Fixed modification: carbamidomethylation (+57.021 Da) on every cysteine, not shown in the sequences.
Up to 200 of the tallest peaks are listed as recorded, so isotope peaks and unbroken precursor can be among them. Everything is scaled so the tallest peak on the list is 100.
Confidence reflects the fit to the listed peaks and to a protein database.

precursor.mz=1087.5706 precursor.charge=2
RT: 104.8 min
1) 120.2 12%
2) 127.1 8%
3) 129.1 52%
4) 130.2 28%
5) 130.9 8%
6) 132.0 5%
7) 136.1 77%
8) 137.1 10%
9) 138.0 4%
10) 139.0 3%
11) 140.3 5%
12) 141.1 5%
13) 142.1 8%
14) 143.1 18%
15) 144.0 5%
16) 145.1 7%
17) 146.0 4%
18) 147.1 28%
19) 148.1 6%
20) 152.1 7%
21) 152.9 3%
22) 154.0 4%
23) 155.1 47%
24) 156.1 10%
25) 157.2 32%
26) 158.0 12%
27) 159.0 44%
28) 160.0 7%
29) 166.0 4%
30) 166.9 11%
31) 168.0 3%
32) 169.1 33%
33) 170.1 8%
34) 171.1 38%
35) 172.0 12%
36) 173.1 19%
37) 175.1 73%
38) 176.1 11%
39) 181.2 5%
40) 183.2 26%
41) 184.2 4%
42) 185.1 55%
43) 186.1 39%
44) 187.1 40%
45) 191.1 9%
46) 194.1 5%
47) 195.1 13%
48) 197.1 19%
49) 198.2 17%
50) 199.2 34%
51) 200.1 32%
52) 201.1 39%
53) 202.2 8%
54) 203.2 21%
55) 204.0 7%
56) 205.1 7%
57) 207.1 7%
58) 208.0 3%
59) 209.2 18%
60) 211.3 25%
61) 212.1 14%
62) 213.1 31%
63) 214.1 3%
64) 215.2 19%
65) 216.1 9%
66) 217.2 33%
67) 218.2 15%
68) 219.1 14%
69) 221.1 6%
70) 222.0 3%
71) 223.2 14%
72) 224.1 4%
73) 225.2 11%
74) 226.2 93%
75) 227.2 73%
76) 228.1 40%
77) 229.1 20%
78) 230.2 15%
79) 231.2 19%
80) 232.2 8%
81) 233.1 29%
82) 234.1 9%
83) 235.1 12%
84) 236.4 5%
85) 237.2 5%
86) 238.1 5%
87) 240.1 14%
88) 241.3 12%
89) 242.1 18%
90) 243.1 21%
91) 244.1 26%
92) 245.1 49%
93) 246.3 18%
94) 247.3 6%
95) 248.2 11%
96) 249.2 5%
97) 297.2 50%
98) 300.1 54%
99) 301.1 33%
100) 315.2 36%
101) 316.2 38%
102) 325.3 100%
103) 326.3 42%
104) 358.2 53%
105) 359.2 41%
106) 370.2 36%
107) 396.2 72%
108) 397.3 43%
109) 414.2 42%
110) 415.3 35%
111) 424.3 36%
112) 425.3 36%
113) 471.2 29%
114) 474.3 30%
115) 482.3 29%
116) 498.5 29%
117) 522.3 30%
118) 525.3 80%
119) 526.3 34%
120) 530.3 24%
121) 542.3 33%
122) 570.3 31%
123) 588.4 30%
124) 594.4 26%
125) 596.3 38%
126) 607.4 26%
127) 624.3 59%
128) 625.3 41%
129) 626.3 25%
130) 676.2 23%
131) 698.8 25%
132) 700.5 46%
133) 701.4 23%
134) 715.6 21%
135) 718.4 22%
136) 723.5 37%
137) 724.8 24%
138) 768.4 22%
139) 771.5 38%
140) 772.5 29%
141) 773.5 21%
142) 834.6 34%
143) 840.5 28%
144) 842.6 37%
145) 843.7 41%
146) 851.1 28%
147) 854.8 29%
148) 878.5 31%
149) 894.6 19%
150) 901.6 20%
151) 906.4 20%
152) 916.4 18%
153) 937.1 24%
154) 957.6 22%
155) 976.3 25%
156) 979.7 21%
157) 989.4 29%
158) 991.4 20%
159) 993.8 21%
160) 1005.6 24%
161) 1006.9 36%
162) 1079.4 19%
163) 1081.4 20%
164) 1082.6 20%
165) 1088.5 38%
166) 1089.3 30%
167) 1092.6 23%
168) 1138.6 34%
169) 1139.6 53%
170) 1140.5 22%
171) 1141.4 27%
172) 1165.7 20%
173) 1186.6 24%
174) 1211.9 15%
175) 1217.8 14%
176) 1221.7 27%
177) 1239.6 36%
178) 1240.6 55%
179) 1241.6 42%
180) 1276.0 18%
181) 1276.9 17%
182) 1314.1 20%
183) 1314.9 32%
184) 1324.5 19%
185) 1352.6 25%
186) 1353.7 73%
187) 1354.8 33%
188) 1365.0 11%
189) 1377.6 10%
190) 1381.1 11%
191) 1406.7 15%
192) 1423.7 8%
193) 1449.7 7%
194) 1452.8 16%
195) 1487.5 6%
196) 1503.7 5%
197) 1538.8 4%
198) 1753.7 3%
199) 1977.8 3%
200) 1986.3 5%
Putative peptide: VVPGAVAEVITGTEEAELSFR, probability 0.90
Mods: none | Formula: C96H156N24O33 | Monoisotopic mass: 2173.1267 Da | Matched intensity: 9% | Cleavages seen: 11 of 20 | Species: Mycolicibacterium smegmatis
Interpreted peaks: 175.1 y1, 522.3 y4, 1081.4 y9, 1138.6 y10, 1239.6 y11, 1352.6 y12, 199.2 b2, 424.3 b5, 594.4 b7, 723.5 b8, 1452.8 b15, 181.2 b2-H2O, 171.1 a2, 120.2 Imm-F

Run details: Sample organism: Mycolicibacterium smegmatis. Sample conditions: material: whole cells; medium: Middlebrook 7H9; time: mid-exponential phase (OD600 0.8); genotype: wild type. Protein digestion was performed with trypsin. What were the spectra measured on? Orbitrap Fusion. Fragments were measured at unit resolution, so match them within 0.5 m/z.